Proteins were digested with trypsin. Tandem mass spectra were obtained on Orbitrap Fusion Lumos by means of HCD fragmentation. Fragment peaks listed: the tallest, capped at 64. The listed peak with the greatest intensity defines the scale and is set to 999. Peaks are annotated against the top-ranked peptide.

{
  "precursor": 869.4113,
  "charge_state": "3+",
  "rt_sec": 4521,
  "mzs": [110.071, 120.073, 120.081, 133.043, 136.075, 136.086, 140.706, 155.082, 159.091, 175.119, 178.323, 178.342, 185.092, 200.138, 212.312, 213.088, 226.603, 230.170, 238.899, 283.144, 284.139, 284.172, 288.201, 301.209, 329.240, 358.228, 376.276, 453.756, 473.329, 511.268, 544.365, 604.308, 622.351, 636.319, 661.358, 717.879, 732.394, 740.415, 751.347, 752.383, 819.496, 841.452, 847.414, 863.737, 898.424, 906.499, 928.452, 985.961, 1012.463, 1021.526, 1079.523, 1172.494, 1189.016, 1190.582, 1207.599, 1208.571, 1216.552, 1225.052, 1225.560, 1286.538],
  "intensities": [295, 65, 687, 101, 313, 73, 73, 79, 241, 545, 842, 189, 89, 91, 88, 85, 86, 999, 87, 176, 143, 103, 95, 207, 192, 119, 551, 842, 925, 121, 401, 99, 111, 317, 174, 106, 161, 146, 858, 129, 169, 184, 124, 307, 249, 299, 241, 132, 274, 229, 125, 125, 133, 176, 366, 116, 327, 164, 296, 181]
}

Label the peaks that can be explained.
imm. F = 120.08 | imm. C(cam) = 133.04 | imm. Y = 136.08 | imm. W = 159.09 | y1 = 175.12 | intact tag = 230.17 | b1 = 301.21 | b2 = 358.23 | y6++ = 453.76 | y7++ = 511.27 | y8++ = 604.31 | b4 = 636.32 | internal MK[+229.1629]GD = 661.36 | y10++ = 717.88 | b5 = 751.35 | parent-NH3+++ = 863.74 | b6 = 898.42 | y6 = 906.50 | y13++ = 928.45 | y14++ = 985.96 | b7 = 1012.46 | y7 = 1021.53 | b8 = 1172.49 | y8-NH3 = 1190.58 | y8 = 1207.60 | b17++ = 1216.55 | b9 = 1286.54

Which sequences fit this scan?
[+229.1629]-AGYDDFNC[+57.0215]NIWDAMK[+229.1629]GDR
Assignment confidence: almost certain, 99%

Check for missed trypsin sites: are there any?
Uncut after K15; total 1.

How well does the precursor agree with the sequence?
Theoretical m/z = 869.4105, thus error = +1.0 ppm.

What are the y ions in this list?
y1, y6, y7, y8, y10, y13 and y14.